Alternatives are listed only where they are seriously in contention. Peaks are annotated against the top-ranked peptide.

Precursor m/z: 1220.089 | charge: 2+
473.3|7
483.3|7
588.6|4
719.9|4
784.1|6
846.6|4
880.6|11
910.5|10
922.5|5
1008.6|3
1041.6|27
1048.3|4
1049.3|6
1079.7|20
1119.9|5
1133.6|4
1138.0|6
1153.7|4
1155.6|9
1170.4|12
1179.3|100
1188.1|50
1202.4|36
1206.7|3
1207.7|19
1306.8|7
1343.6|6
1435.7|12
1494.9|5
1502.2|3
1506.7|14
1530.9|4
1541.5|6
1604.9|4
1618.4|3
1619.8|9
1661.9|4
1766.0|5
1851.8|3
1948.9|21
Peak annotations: y4 at 473.3, y7 at 880.6, y8 at 1008.6, y9 at 1079.7, y10 at 1207.7, y11 at 1306.8, y12 at 1435.7, y13 at 1506.7, y14 at 1619.8, y16^2+ at 910.5, y18^2+ at 1041.6, y20^2+ at 1155.6, b10 at 1133.6, b16 at 1851.8, b12-NH3 at 1343.6, b17-H2O at 1948.9
Best match: [Acetyl]-SLDM[Oxidation]DSIIAEVKAQYEDIANR (highly likely, 85%); else other (less likely, 15%)
Chemical formula: C103H167N27O39S | Calculated mass: 2438.1635 Da | Matched intensity: 39% | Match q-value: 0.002 | From protein: Keratin, type II cytoskeletal 8 (KRT8, P05787) | Measured neutral mass: 2438.163 Da | Residues whose order the peaks leave open: L2-D3, M4-D5, S6-I7, Y15-E16, I18-R21

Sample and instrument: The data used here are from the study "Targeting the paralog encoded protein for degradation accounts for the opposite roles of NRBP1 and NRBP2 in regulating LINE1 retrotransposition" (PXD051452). Sample organism: Homo sapiens. Recorded for this sample: strain: MCF-7; material: cells; extract: immunoprecipitate, in-gel trypsin digest. The enzyme used for digestion was trypsin. Fragment tolerance: 0.5 m/z.